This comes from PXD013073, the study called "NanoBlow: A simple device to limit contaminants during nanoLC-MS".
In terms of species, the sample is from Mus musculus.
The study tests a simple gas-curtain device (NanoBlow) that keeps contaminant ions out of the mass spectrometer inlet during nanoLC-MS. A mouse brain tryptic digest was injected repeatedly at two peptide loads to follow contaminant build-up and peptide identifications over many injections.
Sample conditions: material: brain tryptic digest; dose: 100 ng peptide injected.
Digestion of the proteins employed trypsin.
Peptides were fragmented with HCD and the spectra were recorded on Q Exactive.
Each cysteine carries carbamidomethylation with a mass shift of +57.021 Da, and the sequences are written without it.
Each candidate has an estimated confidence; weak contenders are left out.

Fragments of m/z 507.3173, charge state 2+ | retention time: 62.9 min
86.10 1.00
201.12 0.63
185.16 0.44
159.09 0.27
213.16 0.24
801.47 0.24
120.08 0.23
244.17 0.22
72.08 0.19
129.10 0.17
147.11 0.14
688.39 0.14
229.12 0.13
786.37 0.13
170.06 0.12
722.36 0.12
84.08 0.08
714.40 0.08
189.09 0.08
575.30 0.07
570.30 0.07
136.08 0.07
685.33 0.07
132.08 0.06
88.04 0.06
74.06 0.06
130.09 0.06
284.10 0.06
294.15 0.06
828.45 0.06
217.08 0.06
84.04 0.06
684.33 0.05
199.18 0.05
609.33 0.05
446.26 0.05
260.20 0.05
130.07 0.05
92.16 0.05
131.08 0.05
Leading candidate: LVILEGELK
Estimated confidence: firm, 99%
Mods: none
Calculated monoisotopic mass: 1012.6168 Da
Explained intensity: 50%
Bonds covered: 6 of 8
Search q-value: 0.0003
Measured neutral mass: 1012.620 Da
Fragment ions:
  72.08 V immonium
  84.04 E-H2O immonium
  84.08 K-NH3 immonium
  86.10 L/I immonium
  129.10 y1-H2O
  130.09 y1-NH3
  147.11 y1
  185.16 a2
  213.16 b2
  260.20 y2
  446.26 y4
  575.30 y5
  688.39 y6
  801.47 y7